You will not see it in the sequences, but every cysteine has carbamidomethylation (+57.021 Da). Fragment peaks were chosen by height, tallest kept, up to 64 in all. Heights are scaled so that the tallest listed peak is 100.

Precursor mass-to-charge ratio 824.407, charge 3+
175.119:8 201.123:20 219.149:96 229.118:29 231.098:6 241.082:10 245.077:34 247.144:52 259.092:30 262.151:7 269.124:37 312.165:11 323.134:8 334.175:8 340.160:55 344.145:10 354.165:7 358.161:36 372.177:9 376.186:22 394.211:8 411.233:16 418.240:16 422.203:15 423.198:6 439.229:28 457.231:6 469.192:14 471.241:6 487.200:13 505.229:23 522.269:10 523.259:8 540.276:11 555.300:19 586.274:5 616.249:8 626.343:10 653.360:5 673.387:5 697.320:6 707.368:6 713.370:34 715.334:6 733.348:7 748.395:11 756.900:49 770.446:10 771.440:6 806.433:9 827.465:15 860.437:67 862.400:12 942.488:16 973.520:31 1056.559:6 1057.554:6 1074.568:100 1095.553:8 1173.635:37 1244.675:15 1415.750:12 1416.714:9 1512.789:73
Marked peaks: 334.175 b(3); 673.387 y(7); 770.446 y(8); 827.465 y(9); 942.488 y(10)
Plausible peptides:
- IGYITDM(ox)SGLYADIDGPGGLEAVK: 0.60
Precursor neutral mass: 2470.199 Da

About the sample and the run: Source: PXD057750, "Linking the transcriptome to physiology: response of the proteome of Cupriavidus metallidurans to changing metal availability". Sample source (organism): Cupriavidus metallidurans CH34. Conditions of this sample: medium: Tris-buffered mineral salt medium with sodium gluconate. Digested with trypsin. Mass spectrometer: Orbitrap Exploris 480. Fragmentation method: HCD.